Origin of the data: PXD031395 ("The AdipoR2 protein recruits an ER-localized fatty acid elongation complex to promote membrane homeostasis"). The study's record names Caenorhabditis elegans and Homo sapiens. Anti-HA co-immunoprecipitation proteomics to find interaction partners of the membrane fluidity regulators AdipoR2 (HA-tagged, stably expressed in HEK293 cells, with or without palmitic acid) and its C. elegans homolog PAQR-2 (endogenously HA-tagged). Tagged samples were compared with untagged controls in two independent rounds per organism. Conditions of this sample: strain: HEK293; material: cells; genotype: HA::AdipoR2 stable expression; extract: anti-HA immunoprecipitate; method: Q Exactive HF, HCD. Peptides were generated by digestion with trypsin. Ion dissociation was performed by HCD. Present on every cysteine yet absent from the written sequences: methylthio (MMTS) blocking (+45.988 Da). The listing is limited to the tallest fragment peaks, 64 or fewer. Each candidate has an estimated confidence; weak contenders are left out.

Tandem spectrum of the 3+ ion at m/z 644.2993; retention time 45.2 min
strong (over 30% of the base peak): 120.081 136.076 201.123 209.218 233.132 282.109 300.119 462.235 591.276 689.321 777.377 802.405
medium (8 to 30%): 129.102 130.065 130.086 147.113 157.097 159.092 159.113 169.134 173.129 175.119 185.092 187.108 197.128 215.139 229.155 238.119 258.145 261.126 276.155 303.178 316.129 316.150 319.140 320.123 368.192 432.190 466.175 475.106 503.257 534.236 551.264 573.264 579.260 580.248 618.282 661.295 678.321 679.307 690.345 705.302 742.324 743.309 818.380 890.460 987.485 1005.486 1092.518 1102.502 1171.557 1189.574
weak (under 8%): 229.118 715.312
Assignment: M(ox)INGFYPSDISVEWEK 99%
Elemental formula: C88H127N19O28S
Theoretical neutral mass: 1929.8819 Da
Mass error: -3.0 ppm
Bonds covered: 13 of 15
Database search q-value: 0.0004
Observed mass: 1929.876 Da
Termini: one end was not made by the enzyme
Order taken from the database: M1-I2, N3-G4
Matched peaks: 147.113 y1 +K | 276.155 y2 +E | 462.235 y3 +W | 591.276 y4 +E | 690.345 y5 +V | 777.377 y6 +S | 890.460 y7 +I | 1005.486 y8 +D | 1092.518 y9 +S | 1189.574 y10 +P | 261.126 b2 +M(ox)I | 432.190 b4 +NG | 579.260 b5 +F | 742.324 b6 +Y | 129.102 y1-H2O | 130.086 y1-NH3 | 258.145 y2-H2O | 573.264 y4-H2O | 987.485 y8-H2O | 1171.557 y10-H2O | 197.128 b2-CH4SO | 368.192 b4-CH4SO | 678.321 b6-CH4SO | 233.132 a2 | 551.264 a5 | 157.097 int PS-CO | 159.113 int SV-CO | 173.129 int IS-CO | 185.092 int PS | 187.108 int SV | 201.123 int IS | 229.118 int DI | 282.109 int PSD-H2O | 300.119 int PSD | 316.129 int EW | 316.150 int SDI | 319.140 int NGF | 120.081 F immonium | 136.076 Y immonium | 159.092 W immonium